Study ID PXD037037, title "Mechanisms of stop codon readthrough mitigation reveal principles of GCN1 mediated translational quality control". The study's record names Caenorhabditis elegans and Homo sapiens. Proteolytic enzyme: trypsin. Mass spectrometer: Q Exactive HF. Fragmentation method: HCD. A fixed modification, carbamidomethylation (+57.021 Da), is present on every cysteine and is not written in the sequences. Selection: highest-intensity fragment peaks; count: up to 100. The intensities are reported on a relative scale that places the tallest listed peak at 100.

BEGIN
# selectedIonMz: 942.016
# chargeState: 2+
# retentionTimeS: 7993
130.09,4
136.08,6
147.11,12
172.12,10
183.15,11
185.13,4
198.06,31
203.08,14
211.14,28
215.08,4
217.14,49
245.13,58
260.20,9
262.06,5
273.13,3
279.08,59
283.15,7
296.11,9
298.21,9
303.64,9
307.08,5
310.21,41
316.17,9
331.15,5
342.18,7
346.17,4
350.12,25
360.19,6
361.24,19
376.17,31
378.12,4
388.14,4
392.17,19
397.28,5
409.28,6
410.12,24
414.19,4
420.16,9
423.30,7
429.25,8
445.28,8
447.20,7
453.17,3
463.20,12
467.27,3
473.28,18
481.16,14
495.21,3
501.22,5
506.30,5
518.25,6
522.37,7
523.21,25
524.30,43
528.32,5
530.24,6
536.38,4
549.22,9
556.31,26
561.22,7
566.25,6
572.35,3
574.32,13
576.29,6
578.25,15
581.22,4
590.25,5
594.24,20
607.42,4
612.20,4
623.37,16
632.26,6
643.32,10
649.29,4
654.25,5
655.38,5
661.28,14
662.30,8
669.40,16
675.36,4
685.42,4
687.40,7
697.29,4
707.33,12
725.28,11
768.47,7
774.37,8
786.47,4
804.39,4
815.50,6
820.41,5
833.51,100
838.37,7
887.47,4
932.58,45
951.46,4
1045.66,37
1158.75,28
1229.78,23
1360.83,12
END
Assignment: MLMM(ox)MALLVPLVYTIK
Confidence: 0.80
Other candidates: MLM(ox)MMALLVPLVYTIK, probability 0.20
The site of the modification is ambiguous.
From protein: Cytochrome c1, heme protein, mitochondrial (CYC1, P08574)
Species: Homo sapiens
Neutral mass: 1882.017 Da
Fragment assignments (best match): y(1)-NH3 at 130.09, immonium Y at 136.08, y(1) at 147.11, int. PL-CO at 183.15, int. AL at 185.13, int. MA at 203.08, int. PL at 211.14, a(2) at 217.14, b(2) at 245.13, y(2) at 260.20, int. MM(ox) at 279.08, int. ALL at 298.21, int. LVP at 310.21, int. MAL at 316.17, int. M(ox)MA at 350.12, y(3) at 361.24, b(3) at 376.17, int. LMM(ox) at 392.17, int. ALLV at 397.28, int. VPLV at 409.28, int. MM(ox)M at 410.12, int. LLVP at 423.30, int. MALL at 429.25, int. M(ox)MAL at 463.20, int. PLVY at 473.28, int. MM(ox)MA at 481.16, a(4) at 495.21, b(4) at 523.21, y(4) at 524.30, int. PLVYT at 574.32, b(5)-CH4SO at 590.25, y(5) at 623.37, b(5) at 654.25, b(6)-CH4SO at 661.28, int. PLVYTI at 687.40, a(6) at 697.29, b(6) at 725.28, b(7)-CH4SO at 774.37, y(7)-H2O at 815.50, y(7) at 833.51, b(7) at 838.37, y(8) at 932.58, b(8) at 951.46, y(9) at 1045.66, y(10) at 1158.75, y(11) at 1229.78, y(12) at 1360.83